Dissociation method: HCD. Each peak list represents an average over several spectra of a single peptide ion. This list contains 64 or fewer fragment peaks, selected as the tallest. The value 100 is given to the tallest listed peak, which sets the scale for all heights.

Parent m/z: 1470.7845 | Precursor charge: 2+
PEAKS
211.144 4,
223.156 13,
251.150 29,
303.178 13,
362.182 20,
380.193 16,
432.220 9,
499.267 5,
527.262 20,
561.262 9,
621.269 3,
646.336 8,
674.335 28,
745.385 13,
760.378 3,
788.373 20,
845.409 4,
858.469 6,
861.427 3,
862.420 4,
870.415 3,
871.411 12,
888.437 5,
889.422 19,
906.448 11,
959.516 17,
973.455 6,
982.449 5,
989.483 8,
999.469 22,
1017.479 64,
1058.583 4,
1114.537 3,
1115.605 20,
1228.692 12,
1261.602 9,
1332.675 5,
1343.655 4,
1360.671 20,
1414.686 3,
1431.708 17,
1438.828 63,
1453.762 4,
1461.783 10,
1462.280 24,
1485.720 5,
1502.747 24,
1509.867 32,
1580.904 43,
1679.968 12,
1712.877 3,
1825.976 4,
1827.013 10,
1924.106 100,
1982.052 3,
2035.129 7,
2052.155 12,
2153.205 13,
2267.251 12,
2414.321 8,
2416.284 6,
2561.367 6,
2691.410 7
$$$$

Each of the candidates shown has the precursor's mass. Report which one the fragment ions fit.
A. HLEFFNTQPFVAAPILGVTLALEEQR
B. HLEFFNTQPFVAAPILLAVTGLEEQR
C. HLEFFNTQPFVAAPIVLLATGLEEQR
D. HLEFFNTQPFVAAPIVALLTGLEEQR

A, peptide HLEFFNTQPFVAAPILGVTLALEEQR.

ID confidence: very high, 99%
Identified fragments:
1924.106,y18
1017.479,b8
1438.828,y13
1580.904,y15
1509.867,y14
251.150,b2
674.335,b5
1502.747,b13
1462.280,parent-NH3^2
999.469,b8-H2O
1115.605,y10
788.373,b6
1360.671,b11
362.182,b3-H2O
527.262,b4
889.422,b7
959.516,y8
1431.708,b12
380.193,b3
745.385,y6
303.178,y2
2153.205,y20
223.156,a2
871.411,b7-H2O
2052.155,y19
1679.968,y16
1228.692,y11
1461.783,parent-H2O^2
561.262,y4
1261.602,b10
432.220,y3
646.336,a5
989.483,a8
2414.321,y22
2035.129,y19-NH3
2561.367,y23
858.469,y7
1332.675,a11
1485.720,b13-NH3
499.267,a4
211.144,int PI
1825.976,b16
1343.655,b11-NH3
1058.583,y9
1712.877,b15
1982.052,b18
1114.537,b9
861.427,a7
760.378,a6
1414.686,b12-NH3